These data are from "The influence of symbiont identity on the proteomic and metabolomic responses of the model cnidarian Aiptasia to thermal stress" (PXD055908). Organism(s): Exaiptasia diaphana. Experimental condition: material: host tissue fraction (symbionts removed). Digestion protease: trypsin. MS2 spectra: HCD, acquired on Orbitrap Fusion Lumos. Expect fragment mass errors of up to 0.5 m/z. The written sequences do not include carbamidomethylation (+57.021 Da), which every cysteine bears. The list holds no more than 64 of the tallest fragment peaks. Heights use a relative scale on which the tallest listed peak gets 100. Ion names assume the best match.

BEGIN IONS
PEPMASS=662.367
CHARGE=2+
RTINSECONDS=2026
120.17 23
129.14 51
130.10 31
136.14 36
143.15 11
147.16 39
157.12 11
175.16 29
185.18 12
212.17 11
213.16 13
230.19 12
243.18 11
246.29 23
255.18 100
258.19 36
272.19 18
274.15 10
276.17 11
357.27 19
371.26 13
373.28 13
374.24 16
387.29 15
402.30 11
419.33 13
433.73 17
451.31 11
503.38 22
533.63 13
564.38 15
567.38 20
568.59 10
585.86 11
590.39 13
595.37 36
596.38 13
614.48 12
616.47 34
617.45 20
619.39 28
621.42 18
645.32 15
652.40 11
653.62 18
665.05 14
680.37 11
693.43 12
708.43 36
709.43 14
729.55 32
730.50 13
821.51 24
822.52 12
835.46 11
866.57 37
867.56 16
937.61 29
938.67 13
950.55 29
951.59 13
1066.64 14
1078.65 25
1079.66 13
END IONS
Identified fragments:
| m/z | ion |
|---|---|
| 147.16 | y(1) +K |
| 246.29 | y(2) +V |
| 374.24 | y(3) +Q |
| 503.38 | y(4) +E |
| 616.47 | y(5) +I |
| 729.55 | y(6) +I |
| 866.57 | y(7) +H |
| 937.61 | y(8) +A |
| 1066.64 | y(9) +E |
| 590.39 | y(10)(2+) +L |
| 258.19 | b(3) +SGL |
| 387.29 | b(4) +E |
| 595.37 | b(6) +AH |
| 708.43 | b(7) +I |
| 821.51 | b(8) +I |
| 950.55 | b(9) +E |
| 1078.65 | b(10) +Q |
| 129.14 | y(1)-H2O |
| 357.27 | y(3)-NH3 |
| 230.19 | a(3) |
| 567.38 | a(6) |
| 653.62 | precursor-H2O(2+) |
| 596.38 | b(6) M+1 |
| 709.43 | b(7) M+1 |
| 730.50 | y(6) M+1 |
| 822.52 | b(8) M+1 |
| 867.56 | y(7) M+1 |
| 938.67 | y(8) M+1 |
| 951.59 | b(9) M+1 |
| 1079.66 | b(10) M+1 |
Proposed peptides:
* SGLEAHIIEQVK	99%
Molecular formula: C58H98N16O19; Calculated monoisotopic mass: 1322.7194 Da; Intensity explained: 53%; Bonds covered: 10 of 11; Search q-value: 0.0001; Source protein: Uncharacterized protein (A0A913YV72); Location: 584-595; Protein's organism: Exaiptasia diaphana; Order not shown by the fragments: S1-G2